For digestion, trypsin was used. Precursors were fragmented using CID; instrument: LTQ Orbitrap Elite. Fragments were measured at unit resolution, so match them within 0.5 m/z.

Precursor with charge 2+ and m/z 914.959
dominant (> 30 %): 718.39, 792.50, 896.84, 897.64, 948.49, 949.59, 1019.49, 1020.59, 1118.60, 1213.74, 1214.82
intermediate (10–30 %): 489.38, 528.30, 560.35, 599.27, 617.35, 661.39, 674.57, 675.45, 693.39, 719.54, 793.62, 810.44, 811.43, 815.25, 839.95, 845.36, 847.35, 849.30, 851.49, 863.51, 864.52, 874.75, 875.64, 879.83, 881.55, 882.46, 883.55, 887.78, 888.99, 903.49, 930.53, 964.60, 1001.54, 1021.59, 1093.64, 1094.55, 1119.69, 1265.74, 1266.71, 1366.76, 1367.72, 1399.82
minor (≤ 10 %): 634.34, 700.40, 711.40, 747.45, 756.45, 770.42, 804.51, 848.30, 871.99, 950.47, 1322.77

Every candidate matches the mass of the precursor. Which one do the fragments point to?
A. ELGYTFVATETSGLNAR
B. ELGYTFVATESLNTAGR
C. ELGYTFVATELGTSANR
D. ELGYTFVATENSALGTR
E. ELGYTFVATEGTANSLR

E; ELGYTFVATEGTANSLR.

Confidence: 0.99
Fragment matches: 1019.49: y10, 718.39: y7, 948.49: y9, 949.59: y9+i, 1020.59: y10+i, 1118.60: y11, 792.50: b7-H2O, 847.35: y8, 1265.74: y12, 1001.54: y10-H2O, 1366.76: y13, 693.39: b6-H2O, 1093.64: b10-H2O, 1266.71: y12+i, 863.51: b8-H2O, 881.55: b8, 661.39: y6, 560.35: y5, 1119.69: y11+i, 489.38: y4, 810.44: b7, 719.54: y7+i, 930.53: y9-H2O, 793.62: b7-H2O+i, 1094.55: b10-H2O+i, 1367.72: y13+i, 882.46: b8+i, 848.30: y8+i, 711.40: b6, 700.40: y7-H2O